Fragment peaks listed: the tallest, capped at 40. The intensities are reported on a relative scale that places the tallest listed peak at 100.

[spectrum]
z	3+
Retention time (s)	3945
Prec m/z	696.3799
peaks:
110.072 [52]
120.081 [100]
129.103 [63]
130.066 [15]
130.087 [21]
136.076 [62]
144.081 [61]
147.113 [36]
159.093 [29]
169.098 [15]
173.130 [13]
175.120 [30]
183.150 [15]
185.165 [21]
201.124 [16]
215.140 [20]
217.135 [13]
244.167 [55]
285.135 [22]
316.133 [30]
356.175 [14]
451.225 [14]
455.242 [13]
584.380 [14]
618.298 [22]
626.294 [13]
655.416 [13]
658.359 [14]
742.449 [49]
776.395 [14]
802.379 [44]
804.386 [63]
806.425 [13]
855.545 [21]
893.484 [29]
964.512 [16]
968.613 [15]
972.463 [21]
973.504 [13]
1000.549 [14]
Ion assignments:
147.11 y1
244.17 y2
584.38 y6
655.42 y7
742.45 y8
855.55 y9
968.61 y10
285.14 b2
356.18 b3
455.24 b4
618.30 b5
804.39 b6
451.23 b7^2+
972.46 b8
129.10 y1-H2O
130.09 y1-NH3
893.48 y17-NH3^2+
776.40 a6
169.10 int. PA
173.13 int. LS-CO
201.12 int. LS
316.13 int. PAM[+15.9949]
110.07 imm H
120.08 imm F
136.08 imm Y
159.09 imm W
Best candidate: FHAVYWPAM[+15.9949]LLSAGIGLPK, 0.99
Elemental formula: C101H151N23O23S; Mass error: +5.0 ppm; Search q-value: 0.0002; Observed mass: 2086.118 Da; Order taken from the database: F1-H2, G14-L17

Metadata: The sample was digested using trypsin. Dissociation method: HCD.